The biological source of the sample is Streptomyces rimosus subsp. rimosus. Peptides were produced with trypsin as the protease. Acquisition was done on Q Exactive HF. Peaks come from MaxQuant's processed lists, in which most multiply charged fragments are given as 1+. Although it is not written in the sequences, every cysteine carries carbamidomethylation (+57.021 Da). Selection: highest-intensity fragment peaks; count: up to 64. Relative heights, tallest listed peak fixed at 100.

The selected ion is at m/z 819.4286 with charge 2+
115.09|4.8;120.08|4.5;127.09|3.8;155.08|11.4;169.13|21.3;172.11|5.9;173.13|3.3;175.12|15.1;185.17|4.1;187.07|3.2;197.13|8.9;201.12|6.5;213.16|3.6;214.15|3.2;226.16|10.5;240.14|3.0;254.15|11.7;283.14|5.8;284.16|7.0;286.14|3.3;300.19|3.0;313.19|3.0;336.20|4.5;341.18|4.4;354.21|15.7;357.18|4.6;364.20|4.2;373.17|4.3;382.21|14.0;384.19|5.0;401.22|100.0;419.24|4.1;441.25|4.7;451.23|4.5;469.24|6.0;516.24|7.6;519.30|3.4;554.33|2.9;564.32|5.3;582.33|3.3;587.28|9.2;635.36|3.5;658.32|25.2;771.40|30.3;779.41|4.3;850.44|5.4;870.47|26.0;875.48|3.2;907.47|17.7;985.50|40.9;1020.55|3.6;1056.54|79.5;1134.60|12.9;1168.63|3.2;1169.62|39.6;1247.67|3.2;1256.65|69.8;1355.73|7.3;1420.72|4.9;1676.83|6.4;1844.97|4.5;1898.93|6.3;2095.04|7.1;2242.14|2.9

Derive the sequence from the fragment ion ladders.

The precursor ion (m/z 819.4286, charge 2+) has a neutral mass of 1636.843 Da.

y ladder as read from the C-terminus, with water plus a proton (19.018) as the base:
y1 175.12: +156.10 = R
y3 401.22: +226.10 = a gap that could be E + P
y4 516.24: +115.02 = D
y5 587.28: +71.04 = A
y6 658.32: +71.04 = A
y7 771.40: +113.08 = L/I
y8 870.47: +99.07 = V
y9 985.50: +115.03 = D
y10 1056.54: +71.04 = A
y11 1169.62: +113.08 = L/I
y12 1256.65: +87.03 = S
y13 1355.73: +99.08 = V
From the final y ion to the full peptide (MH+): 282.12 = unidentified residues

Start at 1.007 (a proton) and follow the b series from the N-terminus:
b(n) 283.14: +282.13 = unidentified residues
b(n) 382.21: +99.07 = V
b(n) 469.24: +87.03 = S
b(n) 582.33: +113.09 = L/I

So far the sequence reads <282.13>VSLADVLAAD<226.10>R, with masses in place of the unread parts. L = Leu or Ile.

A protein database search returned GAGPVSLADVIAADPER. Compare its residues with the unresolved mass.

282.13 = GAGP (calculated 282.133)
226.10 = PE (calculated 226.095)
The whole peptide comes to 1636.842 Da, against 1636.843 measured.

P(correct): 99%
Peak identities:
127.09	int GP-CO
155.08	int GP
169.13	int PV-CO
173.13	int SL-CO
175.12	y1
185.17	int VI-CO
187.07	int AD
197.13	int PV
201.12	int SL
213.16	int VI
254.15	int GPV
283.14	b4
284.16	int PVS
300.19	int VSL
341.18	int GPVS
354.21	a5
364.20	b5-H2O
382.21	b5
384.19	y3-NH3
401.22	y3
441.25	a6
451.23	b6-H2O
469.24	b6
516.24	y4
554.33	a7
564.32	b7-H2O
582.33	b7
587.28	y5
635.36	b8-H2O
658.32	y6
771.40	y7
870.47	y8
985.50	y9
1056.54	y10
1169.62	y11
1256.65	y12
1355.73	y13